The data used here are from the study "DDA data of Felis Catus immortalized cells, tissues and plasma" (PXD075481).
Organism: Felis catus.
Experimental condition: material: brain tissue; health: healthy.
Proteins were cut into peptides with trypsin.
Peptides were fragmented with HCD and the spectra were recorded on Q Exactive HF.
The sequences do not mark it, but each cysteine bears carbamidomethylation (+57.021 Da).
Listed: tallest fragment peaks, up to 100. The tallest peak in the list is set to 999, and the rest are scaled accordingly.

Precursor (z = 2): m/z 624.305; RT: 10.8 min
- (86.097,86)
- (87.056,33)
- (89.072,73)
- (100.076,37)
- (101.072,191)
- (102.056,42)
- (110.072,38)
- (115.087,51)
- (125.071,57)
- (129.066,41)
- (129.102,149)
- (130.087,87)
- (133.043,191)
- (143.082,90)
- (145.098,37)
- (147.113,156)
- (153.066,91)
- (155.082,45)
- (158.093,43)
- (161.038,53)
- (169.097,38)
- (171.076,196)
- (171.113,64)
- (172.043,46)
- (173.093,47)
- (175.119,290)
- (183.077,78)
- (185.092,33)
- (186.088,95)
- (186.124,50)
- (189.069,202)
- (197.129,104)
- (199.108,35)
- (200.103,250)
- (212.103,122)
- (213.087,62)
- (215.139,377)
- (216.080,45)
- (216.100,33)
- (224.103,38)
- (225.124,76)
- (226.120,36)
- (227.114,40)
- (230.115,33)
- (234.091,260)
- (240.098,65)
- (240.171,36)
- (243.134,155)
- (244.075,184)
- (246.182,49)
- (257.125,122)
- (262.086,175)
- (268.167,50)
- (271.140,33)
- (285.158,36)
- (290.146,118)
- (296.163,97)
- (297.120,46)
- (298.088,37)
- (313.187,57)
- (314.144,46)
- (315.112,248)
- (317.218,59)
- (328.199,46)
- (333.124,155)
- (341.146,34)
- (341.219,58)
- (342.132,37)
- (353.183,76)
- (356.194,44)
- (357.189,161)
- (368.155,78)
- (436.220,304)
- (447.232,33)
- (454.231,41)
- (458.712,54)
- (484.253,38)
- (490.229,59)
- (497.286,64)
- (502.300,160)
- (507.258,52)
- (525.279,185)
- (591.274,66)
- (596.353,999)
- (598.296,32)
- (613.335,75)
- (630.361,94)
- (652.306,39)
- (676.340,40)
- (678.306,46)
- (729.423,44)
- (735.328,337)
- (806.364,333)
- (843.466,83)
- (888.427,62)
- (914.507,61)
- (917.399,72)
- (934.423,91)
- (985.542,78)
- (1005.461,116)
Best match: ELAQAGSTAEDR
Confidence: 0.99
Close rivals: none in contention
PTMs: none
Molecular formula: C49H82N16O22
Share of listed intensity explained: 28%
Bond coverage: 9 of 11
Protein: Wiskott-Aldrich syndrome protein family member (WASF3, A0ABI7Z7J9)
Precursor neutral mass: 1246.595 Da
Fragment annotation: 86.097 L/I immonium | 101.072 Q immonium | 102.056 a(1)+ | 158.093 y(1)-NH3+ | 175.119 y(1)+ | 215.139 a(2)+ | 216.100 int(AGS) | 225.124 b(2)-H2O+ | 243.134 b(2)+ | 257.125 int(QAG) | 271.140 int(AQA) | 290.146 y(2)+ | 296.163 b(3)-H2O+ | 313.187 int(LAQ) | 458.712 y(9)-H2O++ | 490.229 y(4)+ | 591.274 y(5)+ | 678.306 y(6)+ | 735.328 y(7)+ | 806.364 y(8)+ | 917.399 y(9)-NH3+ | 934.423 y(9)+ | 1005.461 y(10)+
Likely also present: CTAANVQGQAVK/2 at m/z 623.81, with 147.113 y(1)+ | 246.182 y(2)+ | 262.086 b(2)+ | 317.218 y(3)+ | 333.124 b(3)+ | 502.300 y(5)+ | 630.361 y(6)+ | 729.423 y(7)+ | 843.466 y(8)+ | 914.507 y(9)+ | 985.542 y(10)+